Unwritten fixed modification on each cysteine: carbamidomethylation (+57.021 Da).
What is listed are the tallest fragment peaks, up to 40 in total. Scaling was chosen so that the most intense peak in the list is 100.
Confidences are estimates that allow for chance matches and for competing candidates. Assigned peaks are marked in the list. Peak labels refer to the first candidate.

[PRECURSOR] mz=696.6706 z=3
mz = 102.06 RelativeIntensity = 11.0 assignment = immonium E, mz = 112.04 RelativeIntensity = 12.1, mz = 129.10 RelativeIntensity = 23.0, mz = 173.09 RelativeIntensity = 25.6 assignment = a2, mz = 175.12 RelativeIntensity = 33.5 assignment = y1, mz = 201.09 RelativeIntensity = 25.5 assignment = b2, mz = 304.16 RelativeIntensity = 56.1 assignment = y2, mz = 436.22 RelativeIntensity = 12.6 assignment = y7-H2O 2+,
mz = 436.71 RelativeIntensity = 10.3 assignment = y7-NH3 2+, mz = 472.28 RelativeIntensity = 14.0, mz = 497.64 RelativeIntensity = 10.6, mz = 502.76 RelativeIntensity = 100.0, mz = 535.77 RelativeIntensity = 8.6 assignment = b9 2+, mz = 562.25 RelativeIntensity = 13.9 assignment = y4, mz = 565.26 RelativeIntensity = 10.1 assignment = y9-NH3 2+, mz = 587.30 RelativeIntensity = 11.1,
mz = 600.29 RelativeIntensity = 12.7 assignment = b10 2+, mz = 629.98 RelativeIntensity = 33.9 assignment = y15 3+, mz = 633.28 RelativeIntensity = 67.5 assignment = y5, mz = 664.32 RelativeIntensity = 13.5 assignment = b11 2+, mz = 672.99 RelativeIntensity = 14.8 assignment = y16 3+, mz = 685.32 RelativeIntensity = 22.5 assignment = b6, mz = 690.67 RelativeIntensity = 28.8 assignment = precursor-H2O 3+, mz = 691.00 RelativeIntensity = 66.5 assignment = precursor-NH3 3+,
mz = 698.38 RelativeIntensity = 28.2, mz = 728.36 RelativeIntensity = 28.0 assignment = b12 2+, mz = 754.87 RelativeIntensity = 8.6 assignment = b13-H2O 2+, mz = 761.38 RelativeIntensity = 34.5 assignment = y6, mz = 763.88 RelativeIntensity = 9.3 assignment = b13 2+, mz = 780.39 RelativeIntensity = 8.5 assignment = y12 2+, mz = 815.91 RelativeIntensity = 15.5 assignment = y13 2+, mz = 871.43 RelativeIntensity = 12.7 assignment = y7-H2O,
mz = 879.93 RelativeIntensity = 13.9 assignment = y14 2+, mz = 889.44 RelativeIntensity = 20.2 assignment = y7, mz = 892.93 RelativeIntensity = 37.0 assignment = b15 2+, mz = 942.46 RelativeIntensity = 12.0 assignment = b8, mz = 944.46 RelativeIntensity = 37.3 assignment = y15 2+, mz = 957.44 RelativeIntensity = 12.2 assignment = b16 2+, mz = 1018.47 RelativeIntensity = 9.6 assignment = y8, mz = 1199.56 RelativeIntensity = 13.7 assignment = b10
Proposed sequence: AEEQARKEQEQKAEEER
Match probability: 0.99
Molecular formula: C83H138N28O35
Precursor mass error: +1.0 ppm
Backbone bonds with an ion: 14 of 16
Organism: Homo sapiens
Measured neutral mass: 2086.990 Da

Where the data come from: The sample material stems from Homo sapiens. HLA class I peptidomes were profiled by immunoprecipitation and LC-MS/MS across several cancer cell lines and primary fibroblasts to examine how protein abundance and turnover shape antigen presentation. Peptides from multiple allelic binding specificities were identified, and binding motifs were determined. Sample details: strain: HCC1937; material: cells; extract: HLA class I bound peptides (immunoprecipitation); method: Q Exactive. MS2 fragmentation method: HCD.